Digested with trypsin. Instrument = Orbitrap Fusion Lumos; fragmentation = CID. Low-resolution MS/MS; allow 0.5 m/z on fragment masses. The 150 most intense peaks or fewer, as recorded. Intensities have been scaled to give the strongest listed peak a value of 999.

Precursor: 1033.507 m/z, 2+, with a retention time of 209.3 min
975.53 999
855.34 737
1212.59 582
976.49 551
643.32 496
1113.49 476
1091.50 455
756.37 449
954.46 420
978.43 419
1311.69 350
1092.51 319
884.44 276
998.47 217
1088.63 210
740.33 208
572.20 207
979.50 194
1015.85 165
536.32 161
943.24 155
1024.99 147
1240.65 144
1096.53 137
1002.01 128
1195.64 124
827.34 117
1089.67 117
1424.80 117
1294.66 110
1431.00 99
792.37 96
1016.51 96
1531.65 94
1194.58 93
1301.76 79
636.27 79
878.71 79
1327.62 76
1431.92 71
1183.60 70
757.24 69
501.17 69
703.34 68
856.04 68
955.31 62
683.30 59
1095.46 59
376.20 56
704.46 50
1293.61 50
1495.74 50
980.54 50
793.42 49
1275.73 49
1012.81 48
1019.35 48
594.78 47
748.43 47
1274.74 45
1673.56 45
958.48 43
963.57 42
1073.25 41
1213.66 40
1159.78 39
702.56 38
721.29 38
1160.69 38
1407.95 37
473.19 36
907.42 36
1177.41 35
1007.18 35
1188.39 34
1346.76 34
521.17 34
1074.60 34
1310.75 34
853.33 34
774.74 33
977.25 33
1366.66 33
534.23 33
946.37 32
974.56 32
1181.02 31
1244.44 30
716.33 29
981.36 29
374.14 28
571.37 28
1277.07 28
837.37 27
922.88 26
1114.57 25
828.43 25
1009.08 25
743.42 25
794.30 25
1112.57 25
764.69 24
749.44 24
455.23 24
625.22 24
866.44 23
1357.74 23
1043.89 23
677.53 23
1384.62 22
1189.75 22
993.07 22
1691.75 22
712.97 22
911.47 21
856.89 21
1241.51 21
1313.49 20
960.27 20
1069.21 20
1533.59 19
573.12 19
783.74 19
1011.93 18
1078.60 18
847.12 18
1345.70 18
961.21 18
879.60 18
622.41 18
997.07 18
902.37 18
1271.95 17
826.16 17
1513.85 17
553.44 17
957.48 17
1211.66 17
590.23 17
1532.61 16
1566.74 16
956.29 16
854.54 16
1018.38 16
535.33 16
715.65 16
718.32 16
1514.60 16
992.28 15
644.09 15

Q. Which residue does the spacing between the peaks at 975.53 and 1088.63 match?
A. A gap of 113.10 fits leucine or isoleucine (L/I), residue mass 113.08.

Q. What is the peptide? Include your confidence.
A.
1. (ac)-SDEFSLADALPEQSSAK(tmt) [99%]

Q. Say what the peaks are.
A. 374.14 is b3+ | 376.20 is y1+ | 521.17 is b4+ | 534.23 is y3+ | 703.34 is b6-H2O+ | 721.29 is b6+ | 792.37 is b7+ | 793.42 is b7+ isotope | 907.42 is b8+ | 958.48 is y7-NH3+ | 975.53 is y7+ | 976.49 is y7+ isotope | 978.43 is b9+ | 979.50 is b9+ isotope | 1088.63 is y8+ | 1089.67 is y8+ isotope | 1091.50 is b10+ | 1092.51 is b10+ isotope | 1159.78 is y9+ | 1274.74 is y10+ | 1327.62 is y11-H2O+